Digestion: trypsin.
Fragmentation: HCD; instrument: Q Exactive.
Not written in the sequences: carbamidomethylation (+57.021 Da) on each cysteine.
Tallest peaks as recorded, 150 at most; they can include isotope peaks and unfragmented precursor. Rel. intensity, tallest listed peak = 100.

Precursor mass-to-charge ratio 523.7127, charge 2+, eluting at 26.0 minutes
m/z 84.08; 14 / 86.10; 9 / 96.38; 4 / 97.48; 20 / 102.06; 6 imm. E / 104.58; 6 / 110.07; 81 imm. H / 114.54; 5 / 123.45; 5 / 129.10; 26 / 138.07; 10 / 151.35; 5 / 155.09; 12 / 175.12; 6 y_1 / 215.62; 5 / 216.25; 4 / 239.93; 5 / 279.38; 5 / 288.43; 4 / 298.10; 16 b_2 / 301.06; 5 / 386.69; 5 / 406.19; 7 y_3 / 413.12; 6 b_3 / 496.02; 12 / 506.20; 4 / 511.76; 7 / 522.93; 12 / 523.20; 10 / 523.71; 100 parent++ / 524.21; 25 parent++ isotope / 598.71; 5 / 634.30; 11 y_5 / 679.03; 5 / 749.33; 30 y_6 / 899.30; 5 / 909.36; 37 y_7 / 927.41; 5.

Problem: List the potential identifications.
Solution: HCDVEACR
ID confidence: high, 99%

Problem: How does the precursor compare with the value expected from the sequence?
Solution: m/z (calc) = 523.7108; error = +3.7 ppm.